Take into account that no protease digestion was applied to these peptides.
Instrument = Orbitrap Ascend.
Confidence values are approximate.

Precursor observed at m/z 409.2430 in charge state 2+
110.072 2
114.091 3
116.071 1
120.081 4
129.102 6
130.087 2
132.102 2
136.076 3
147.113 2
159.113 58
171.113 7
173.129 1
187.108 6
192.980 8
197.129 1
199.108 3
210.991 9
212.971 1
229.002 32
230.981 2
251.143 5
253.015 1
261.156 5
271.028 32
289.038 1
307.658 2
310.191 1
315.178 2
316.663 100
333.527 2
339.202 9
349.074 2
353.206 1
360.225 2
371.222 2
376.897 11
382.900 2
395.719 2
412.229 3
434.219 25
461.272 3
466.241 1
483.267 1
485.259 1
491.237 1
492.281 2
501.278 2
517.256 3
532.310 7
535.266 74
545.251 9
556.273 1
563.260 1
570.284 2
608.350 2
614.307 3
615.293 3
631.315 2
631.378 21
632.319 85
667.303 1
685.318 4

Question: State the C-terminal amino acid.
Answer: K = lysine.

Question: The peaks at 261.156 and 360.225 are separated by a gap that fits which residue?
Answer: Measured gap 99.069 versus residue mass 99.068: a match to valine (V).

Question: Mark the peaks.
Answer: 147.113: y1; 261.156: y3; 360.225: y4; 461.272: y5; 532.310: y6; 631.378: y7; 187.108: b2; 129.102: y1-H2O; 130.087: y1-NH3; 339.202: b4-H2O; 159.113: a2

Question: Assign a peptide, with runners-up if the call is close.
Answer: SVVATVGGK
Match probability: 0.99